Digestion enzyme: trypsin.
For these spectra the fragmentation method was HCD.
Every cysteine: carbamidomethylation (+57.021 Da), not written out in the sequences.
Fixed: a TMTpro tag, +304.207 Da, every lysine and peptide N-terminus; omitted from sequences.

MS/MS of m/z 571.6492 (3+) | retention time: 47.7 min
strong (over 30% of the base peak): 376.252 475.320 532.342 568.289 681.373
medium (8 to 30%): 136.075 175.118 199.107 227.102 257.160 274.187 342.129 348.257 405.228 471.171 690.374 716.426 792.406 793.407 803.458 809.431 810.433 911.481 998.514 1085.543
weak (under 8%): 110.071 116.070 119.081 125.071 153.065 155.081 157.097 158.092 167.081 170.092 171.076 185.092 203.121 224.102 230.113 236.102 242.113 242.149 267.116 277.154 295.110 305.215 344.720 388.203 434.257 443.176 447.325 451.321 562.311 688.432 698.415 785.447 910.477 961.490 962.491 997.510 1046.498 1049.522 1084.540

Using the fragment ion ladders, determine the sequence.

Taking the precursor at m/z 571.6492 with its charge of 3+, we get a neutral mass of 1711.926 Da.

y series read C-terminus first; origin at water plus a proton (19.018):
y1 175.118: +156.100 = R
y2 274.187: +99.069 = V
y3 405.228: +131.041 = M
y4 568.289: +163.061 = Y
y5 681.373: +113.084 = L/I
y6 809.431: +128.058 = Q
y7 910.477: +101.046 = T
y8 997.510: +87.033 = S
y9 1084.540: +87.030 = S
From the last y ion to the intact peptide (MH+): 628.39 = a gap of unknown composition

The b ions, taken from the N-terminus, build up from a proton (1.007):
b1 376.252: +375.245 = A with the terminal +304.21
b2 475.320: +99.068 = V
b3 532.342: +57.022 = G
b5 716.426: +184.084 = perhaps P + S (order unknown)
b6 803.458: +87.032 = S

Joining the ladders at b 532.342 and y 1084.540: 97.06 = P

The peptide assignment is AVGPSSTQLYMVR, for which the calculated mass is 1711.925 Da. The ladders do not distinguish L from I.

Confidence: 0.99
What each peak is: y1 +R at 175.118; y2 +V at 274.187; y3 +M at 405.228; y3++ at 203.121; y4 +Y at 568.289; y5 +L at 681.373; y6 +Q at 809.431; y7 +T at 910.477; y8 +S at 997.510; y9 +S at 1084.540; b1 +A at 376.252; b2 +V at 475.320; b3 +G at 532.342; b5 +PS at 716.426; b6 +S at 803.458; y1-NH3 at 158.092; y2-NH3 at 257.160; y3-NH3 at 388.203; y6-NH3 at 792.406; b5-H2O at 698.415; b6-H2O at 785.447; a1 at 348.257; a2 at 447.325; a5 at 688.432; internal GP at 155.081; internal VG at 157.097; internal PS-H2O at 167.081; internal PS at 185.092; internal GPS-H2O at 224.102; internal TQ at 230.113; internal GPS at 242.113; internal QL at 242.149; internal YM-CO at 267.116; internal LY at 277.154; internal YM at 295.110; immonium Y at 136.075; tag ion at 305.215